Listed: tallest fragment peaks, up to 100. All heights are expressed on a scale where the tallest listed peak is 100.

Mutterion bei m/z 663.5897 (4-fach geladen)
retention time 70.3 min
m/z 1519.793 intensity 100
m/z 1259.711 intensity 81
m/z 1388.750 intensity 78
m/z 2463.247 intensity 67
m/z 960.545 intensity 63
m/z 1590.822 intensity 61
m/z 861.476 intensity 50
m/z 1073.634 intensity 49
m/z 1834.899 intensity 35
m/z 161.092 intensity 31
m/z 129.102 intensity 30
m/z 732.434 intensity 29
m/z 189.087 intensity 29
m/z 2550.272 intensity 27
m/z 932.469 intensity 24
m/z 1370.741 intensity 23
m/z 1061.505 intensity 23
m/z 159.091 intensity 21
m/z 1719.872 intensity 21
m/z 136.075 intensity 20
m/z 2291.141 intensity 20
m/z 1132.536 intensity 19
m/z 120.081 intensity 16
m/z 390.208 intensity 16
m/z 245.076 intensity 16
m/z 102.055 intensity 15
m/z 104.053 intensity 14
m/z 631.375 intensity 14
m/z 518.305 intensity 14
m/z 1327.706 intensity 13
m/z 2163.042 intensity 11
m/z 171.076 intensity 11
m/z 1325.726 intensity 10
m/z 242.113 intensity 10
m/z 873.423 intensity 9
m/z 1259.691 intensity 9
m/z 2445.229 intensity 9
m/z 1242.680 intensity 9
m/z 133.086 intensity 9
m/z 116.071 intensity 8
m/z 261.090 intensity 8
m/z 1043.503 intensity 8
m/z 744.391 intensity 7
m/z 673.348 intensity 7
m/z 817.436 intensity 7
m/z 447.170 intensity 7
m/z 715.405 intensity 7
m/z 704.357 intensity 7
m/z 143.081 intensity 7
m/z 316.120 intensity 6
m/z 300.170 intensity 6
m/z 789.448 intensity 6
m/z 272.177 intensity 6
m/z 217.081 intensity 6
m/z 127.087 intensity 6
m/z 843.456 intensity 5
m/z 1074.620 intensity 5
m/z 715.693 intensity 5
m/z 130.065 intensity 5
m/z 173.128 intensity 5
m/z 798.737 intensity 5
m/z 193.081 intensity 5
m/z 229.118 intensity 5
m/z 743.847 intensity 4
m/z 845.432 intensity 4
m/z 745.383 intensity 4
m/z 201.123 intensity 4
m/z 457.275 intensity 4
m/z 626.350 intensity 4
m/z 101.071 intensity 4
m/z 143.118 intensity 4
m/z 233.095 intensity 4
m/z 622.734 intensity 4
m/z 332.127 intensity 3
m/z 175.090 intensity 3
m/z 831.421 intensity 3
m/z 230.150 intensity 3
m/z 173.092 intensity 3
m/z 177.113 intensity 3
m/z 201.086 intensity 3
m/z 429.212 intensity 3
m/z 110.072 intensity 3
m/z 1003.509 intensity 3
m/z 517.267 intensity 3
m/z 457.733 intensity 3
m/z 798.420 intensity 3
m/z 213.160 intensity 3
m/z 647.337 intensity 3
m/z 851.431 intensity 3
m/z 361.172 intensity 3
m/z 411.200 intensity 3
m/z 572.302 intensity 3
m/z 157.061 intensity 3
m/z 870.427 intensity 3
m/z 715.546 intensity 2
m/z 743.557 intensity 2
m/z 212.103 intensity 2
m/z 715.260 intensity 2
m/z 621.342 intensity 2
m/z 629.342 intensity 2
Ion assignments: 390.208 is y3, 518.305 is y4, 732.434 is y6, 861.476 is y7, 960.545 is y8, 1073.634 is y9, 1259.711 is y10, 1388.750 is y11, 1519.793 is y12, 1590.822 is y13, 1719.872 is y14, 1834.899 is y15, 2291.141 is y20, 2463.247 is y22, 2550.272 is y23, 189.087 is b2, 361.172 is b4, 647.337 is b7, 704.357 is b8, 817.436 is b9, 932.469 is b10, 1061.505 is b11, 1132.536 is b12, 715.405 is y6-NH3, 843.456 is y7-H2O, 1242.680 is y10-NH3, 1370.741 is y11-H2O, 851.431 is y14-H2O++, 2445.229 is y22-H2O, 171.076 is b2-H2O, 242.113 is b3-H2O, 457.733 is b10-H2O++, 1043.503 is b11-H2O, 161.092 is a2, 789.448 is a9, 173.092 is int. AT, 201.086 is int. EA, 201.123 is int. LD-CO, 213.160 is int. LV, 217.081 is int. DE-CO, 229.118 is int. LD, 230.150 is int. TK, 233.095 is int. ME-CO, 245.076 is int. DE, 261.090 is int. ME, 272.177 is int. WL-CO, 300.170 is int. WL, 332.127 is int. EAM, 411.200 is int. EWL-H2O, 429.212 is int. EWL, 447.170 is int. MEW, 101.071 is Imm-Q, 102.055 is Imm-E, 104.053 is Imm-M, 159.091 is Imm-W
Sequence: TSATKGTGLDEAMEWLVETLKSRQ, probability 99%
Modified residues: none; Monoisotopic mass: 2650.3272 Da; Precursor mass error: +0.9 ppm; Cleavages seen: 17 of 23; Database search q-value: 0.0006; Source protein: ADP-ribosylation factor-like protein 1 (Arl1, P61211); Position in protein: 158-181; Precursor neutral mass: 2650.330 Da; Order taken from the database: A3-T4, K5-T7, T19-L20, S22-Q24

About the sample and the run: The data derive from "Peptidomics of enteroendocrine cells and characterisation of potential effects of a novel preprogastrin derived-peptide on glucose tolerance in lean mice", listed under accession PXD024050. In terms of species, the sample is from Mus musculus. The proteins underwent trypsin digestion. Tandem mass spectra were obtained on Q Exactive.